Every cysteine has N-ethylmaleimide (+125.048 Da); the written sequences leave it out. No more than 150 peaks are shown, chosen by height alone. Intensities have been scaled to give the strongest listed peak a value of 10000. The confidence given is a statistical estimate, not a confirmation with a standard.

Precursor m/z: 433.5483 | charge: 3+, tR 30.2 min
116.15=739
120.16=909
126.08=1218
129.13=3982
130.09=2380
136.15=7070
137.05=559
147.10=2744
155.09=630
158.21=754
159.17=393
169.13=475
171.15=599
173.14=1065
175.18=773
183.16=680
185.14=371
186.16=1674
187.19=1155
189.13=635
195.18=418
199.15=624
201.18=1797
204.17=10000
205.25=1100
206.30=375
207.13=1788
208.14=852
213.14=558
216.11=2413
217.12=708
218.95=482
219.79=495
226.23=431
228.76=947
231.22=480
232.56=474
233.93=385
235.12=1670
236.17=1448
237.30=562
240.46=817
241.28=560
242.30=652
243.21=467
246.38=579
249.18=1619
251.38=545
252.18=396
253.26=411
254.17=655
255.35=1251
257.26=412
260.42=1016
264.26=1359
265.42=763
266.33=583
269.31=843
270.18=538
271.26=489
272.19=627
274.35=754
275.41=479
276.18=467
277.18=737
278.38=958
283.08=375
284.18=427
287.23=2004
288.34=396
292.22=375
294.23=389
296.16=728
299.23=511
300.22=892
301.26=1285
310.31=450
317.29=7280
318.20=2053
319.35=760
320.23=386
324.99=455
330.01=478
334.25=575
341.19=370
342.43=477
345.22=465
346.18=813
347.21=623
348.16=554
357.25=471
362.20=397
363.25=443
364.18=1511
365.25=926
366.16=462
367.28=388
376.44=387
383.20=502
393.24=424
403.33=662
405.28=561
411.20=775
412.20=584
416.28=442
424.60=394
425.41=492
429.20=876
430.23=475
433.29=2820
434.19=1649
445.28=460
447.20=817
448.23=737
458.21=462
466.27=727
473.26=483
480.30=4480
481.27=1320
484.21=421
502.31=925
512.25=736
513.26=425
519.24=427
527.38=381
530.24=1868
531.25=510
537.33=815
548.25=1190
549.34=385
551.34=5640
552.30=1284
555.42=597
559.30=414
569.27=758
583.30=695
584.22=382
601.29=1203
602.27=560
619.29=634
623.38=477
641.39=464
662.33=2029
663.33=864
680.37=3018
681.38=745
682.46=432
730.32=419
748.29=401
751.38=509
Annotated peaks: {"129.13": "y1-H2O", "136.15": "immonium Y", "147.10": "y1", "186.16": "y2-H2O", "204.17": "y2", "300.22": "y3-NH3 or b2-H2O", "317.29": "y3", "429.20": "b3-H2O", "447.20": "b3", "480.30": "y4", "481.27": "y4 isotope", "530.24": "b4-H2O", "548.25": "b4 or b9^2", "551.34": "y5", "552.30": "y5 isotope", "601.29": "b5-H2O", "619.29": "b5", "680.37": "y6", "681.38": "y6 isotope", "748.29": "b6", "751.38": "y7"}
Top candidate: [Acetyl]-M[Oxidation]KETAEAYLGK
Estimated confidence: very likely, 90%
Mass error: +0.5 ppm | Cleavages seen: 8 of 10 | Neutral mass: 1297.623 Da

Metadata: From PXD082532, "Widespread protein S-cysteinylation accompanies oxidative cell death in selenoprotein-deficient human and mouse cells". Organisms in this study: Homo sapiens and Mus musculus. The sample: extract: in-gel tryptic digest. The proteins were cleaved with trypsin. Run on Orbitrap Fusion Lumos, fragmented with HCD. Expect fragment mass errors of up to 0.5 m/z.